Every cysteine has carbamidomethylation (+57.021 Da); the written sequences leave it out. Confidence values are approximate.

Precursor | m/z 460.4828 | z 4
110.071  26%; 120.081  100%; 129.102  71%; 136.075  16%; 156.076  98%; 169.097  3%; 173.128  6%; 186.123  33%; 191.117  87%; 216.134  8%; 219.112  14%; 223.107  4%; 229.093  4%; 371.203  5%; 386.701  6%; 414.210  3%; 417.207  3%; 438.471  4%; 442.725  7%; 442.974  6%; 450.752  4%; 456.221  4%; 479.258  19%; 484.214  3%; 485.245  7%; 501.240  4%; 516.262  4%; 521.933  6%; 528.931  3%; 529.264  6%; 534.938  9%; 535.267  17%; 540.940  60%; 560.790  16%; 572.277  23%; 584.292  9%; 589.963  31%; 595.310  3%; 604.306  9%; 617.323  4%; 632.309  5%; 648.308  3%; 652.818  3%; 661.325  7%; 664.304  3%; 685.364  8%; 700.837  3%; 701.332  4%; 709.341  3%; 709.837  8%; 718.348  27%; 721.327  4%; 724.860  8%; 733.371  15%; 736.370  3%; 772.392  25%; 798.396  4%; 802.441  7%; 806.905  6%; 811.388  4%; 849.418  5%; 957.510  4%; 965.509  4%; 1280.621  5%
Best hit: AFGKNNSYGKSLSNSKH, 99%
Modifications: none | Monoisotopic mass: 1837.9071 Da | Error: -2.7 ppm | Bond coverage: 15 of 16 | Organism: Homo sapiens | Neutral mass: 1837.902 Da | Stretches of unproven order: S15-K16
Fragment annotation:
mz,ion
110.07,H immonium
120.08,F immonium
136.08,Y immonium
156.08,y1
186.12,int(GK)
191.12,a2
216.13,int(KS)
219.11,b2
229.09,int(NN)
371.20,y3
386.70,y7++
414.21,int(GKNN)
417.21,int(SNSK)
442.73,y16++++
442.97,y16++++ isotope
450.75,y8++
456.22,parent-NH3++++
479.26,y9++
485.25,y4
501.24,b5-NH3
521.93,y14+++
540.94,y15+++
560.79,y10++
572.28,y5
589.96,y16+++
604.31,y11++
632.31,b6
652.82,y12-NH3++
661.33,y12++
685.36,y6
701.33,b7-H2O
709.34,y13-H2O++
709.84,y13-NH3++
718.35,y13++
772.39,y7
957.51,y9

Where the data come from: Material from Homo sapiens was analysed. The peptide ions were fragmented by HCD.